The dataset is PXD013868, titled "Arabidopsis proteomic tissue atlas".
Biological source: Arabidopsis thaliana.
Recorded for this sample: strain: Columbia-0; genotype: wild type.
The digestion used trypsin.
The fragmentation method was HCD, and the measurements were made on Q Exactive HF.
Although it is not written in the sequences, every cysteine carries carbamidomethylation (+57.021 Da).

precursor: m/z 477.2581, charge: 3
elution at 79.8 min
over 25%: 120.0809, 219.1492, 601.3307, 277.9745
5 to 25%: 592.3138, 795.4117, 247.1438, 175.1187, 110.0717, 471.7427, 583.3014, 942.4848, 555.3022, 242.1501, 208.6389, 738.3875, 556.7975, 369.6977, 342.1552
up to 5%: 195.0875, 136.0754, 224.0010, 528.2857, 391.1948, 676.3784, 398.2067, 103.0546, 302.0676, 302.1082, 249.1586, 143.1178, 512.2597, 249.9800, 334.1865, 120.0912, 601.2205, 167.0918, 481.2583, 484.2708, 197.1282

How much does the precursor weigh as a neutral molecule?
The value is 1428.752 Da, the product of (m/z − 1.00728) and 3.

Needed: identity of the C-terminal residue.
Arginine [R].

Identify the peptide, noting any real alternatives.
FVAGLFGHPLTDR
Confidence in the match: firm
Alternative assignments: none

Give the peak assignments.
175.1187 -> y1 | 391.1948 -> y3 | 601.3307 -> y5 | 738.3875 -> y6 | 369.6977 -> y6++ | 795.4117 -> y7 | 398.2067 -> y7++ | 942.4848 -> y8 | 471.7427 -> y8++ | 528.2857 -> y9++ | 556.7975 -> y10++ | 592.3138 -> y11++ | 247.1438 -> b2 | 583.3014 -> y11-H2O++ | 219.1492 -> a2 | 167.0918 -> internal GH-CO | 195.0875 -> internal GH | 242.1501 -> internal AGL | 342.1552 -> internal FGH | 110.0717 -> imm H | 120.0809 -> imm F